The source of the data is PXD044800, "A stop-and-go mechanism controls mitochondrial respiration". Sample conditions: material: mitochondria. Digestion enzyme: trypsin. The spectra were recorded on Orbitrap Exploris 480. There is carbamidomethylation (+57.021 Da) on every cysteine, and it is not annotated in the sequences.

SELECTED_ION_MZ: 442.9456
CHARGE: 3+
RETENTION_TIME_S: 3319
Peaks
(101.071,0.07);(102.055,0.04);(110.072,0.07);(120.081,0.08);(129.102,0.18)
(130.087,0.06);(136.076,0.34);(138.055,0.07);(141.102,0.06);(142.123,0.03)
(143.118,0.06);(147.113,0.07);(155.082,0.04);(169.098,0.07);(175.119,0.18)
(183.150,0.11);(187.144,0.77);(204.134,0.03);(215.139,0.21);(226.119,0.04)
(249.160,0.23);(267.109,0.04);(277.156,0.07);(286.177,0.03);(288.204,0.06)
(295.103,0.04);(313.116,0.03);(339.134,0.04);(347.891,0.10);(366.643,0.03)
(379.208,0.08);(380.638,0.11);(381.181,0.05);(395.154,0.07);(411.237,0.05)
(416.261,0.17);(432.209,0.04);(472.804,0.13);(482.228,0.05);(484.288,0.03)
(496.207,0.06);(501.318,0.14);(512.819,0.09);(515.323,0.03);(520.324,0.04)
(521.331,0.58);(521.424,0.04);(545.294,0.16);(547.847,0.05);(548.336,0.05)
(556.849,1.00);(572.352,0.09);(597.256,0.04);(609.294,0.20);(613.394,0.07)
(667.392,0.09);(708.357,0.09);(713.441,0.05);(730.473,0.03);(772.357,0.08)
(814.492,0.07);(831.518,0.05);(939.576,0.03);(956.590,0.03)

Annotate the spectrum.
[(175.119, "y1 +R"), (730.473, "y6"), (831.518, "y7 +T"), (416.261, "y7 2+"), (472.804, "y8 2+ +I"), (521.331, "y9 2+ +P"), (347.891, "y9 3+"), (556.849, "y10 2+ +A"), (613.394, "y11 2+ +I"), (215.139, "b2 +TI"), (286.177, "b3 +A"), (713.441, "y6-NH3"), (814.492, "y7-NH3"), (512.819, "y9-NH3 2+"), (547.847, "y10-H2O 2+"), (548.336, "y10-NH3 2+"), (187.144, "a2"), (141.102, "int(AP-CO)"), (169.098, "int(AP)")]

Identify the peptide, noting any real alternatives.
  TIAPITGTIKRR	very strong